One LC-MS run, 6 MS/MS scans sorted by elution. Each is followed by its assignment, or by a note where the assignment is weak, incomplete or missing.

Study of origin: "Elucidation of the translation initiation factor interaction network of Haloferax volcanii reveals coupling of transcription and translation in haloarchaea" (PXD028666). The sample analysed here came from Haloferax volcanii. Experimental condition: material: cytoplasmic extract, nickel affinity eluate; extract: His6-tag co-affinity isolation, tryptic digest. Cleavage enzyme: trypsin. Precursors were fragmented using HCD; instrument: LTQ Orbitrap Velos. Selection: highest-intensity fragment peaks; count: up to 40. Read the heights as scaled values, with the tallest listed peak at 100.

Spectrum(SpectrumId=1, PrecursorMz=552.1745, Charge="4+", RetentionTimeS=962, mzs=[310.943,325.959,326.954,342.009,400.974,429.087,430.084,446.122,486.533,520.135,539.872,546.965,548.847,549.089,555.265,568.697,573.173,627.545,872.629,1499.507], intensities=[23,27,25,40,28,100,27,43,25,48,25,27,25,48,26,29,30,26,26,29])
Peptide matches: no confident match

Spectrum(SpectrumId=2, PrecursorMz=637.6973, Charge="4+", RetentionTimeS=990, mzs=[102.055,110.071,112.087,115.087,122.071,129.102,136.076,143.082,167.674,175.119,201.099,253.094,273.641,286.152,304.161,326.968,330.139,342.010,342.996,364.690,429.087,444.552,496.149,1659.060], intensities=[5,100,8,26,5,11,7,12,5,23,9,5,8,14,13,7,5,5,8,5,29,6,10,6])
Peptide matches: no peptide assigned

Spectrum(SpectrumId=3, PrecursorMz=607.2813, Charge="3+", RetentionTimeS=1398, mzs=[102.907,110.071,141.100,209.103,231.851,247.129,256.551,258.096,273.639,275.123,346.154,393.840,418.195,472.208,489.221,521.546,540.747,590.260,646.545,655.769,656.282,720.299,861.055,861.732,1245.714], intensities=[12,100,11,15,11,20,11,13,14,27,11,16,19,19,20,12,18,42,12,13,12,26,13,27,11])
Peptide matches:
1. AHHADVGGMTPGSMPAGAR, 25%
Interpreted peaks: immonium H (110.071) | b(2) (209.103) | b(10)²⁺ (489.221)

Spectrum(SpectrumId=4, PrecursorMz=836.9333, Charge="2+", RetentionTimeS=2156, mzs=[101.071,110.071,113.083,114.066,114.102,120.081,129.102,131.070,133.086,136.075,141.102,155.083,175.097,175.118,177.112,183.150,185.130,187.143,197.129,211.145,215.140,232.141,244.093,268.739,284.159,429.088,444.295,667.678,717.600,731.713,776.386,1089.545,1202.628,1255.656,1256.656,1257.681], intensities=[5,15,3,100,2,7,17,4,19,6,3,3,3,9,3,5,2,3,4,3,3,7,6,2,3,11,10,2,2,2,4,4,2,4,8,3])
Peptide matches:
1. GVQDALDVVASTVADGR, 70%
Interpreted peaks: immonium Q (101.071) | a(2) (129.102) | y(1) (175.118) | y(2) (232.141) | y(8) (776.386) | y(11) (1089.545) | y(12) (1202.628) | b(13) (1255.656) | y(13)-NH3 (1256.656)

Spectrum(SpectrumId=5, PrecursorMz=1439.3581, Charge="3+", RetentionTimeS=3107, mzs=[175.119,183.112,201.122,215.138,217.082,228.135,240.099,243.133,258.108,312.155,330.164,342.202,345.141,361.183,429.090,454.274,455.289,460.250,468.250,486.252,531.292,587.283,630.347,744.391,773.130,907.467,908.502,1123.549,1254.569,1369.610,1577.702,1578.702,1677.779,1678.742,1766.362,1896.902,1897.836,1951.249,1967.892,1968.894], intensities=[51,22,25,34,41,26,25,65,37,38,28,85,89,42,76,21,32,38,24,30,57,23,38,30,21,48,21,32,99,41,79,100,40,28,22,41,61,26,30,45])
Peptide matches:
1. LESEQVTGVLDLILSEMADAYAAGYVHADMSEYNVAVGER, 90%
Interpreted peaks: y(1) (175.119) | int VT-H2O (183.112) | int VT (201.122) | a(2) (215.138) | int ES (217.082) | int QV (228.135) | int EQ-H2O (240.099) | b(2) (243.133) | int EQ (258.108) | b(3)-H2O (312.155) | b(3) (330.164) | int LDL (342.202) | int SEQ (345.141) | y(3) (361.183) | int LDLI (455.289) | y(4) (460.250) | y(5) (531.292) | y(6) (630.347) | y(7) (744.391) | y(8) (907.467) | y(10) (1123.549) | y(11) (1254.569) | y(12) (1369.610) | y(14) (1577.702) | y(14) 13C (1578.702) | y(18) (1967.892) | y(18) 13C (1968.894)

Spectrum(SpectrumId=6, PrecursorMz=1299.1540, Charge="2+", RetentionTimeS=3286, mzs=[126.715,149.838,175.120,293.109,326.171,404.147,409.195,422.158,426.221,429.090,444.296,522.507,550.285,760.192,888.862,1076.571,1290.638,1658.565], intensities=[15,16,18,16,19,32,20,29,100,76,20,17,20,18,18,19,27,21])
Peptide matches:
1. EYEALETLFPEVSVPRPVDHNR, 60%
Interpreted peaks: y(1) (175.120) | b(2) (293.109) | int PEV (326.171) | b(3)-H2O (404.147) | y(3)-NH3 (409.195) | b(3) (422.158) | y(3) (426.221) | parent-NH3²⁺ (1290.638)